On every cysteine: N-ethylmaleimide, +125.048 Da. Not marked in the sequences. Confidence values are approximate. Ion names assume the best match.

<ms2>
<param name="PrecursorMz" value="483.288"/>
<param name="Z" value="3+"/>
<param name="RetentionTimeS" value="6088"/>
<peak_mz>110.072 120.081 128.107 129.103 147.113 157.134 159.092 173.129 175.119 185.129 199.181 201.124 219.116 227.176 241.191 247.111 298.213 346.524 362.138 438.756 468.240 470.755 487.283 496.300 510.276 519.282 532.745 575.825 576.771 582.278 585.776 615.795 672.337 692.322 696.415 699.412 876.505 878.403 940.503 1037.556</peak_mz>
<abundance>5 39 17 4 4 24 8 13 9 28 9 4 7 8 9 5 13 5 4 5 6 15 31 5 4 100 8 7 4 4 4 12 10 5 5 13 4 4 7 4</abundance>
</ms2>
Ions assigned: 175.119 y1, 496.300 y4, 696.415 y6, 940.503 y8, 470.755 y8 2+, 1037.556 y9, 519.282 y9 2+, 575.825 y10 2+, 185.129 b2, 298.213 b3, 876.505 y8-CH4SO, 438.756 y8-CH4SO 2+, 487.283 y9-CH4SO 2+, 510.276 y9-H2O 2+, 157.134 a2, 173.129 int. SL-CO, 199.181 int. IL-CO, 201.124 int. SL, 227.176 int. IL, 110.072 H immonium
Interpretation: LAILPPM[Oxidation]SLALHR
Match confidence: near certain
Chemical formula: C66H114N18O16S
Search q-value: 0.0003
Protein: RE67794p (Dmel\CG7246, Q9W397)
Taxon: Drosophila melanogaster
Neutral mass: 1446.842 Da
Stretches of unproven order: L1-A2, P6-M7, S8-L9, A10-H12

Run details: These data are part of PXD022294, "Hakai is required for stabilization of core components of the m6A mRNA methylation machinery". This sample is of Drosophila melanogaster origin. Conditions of this sample: strain: S2R+; material: cells; silac mix: Hakai knockdown (heavy) vs lacZ control knockdown (light), forward. Proteolysis: trypsin. The fragmentation method was HCD, and the measurements were made on Q Exactive Plus.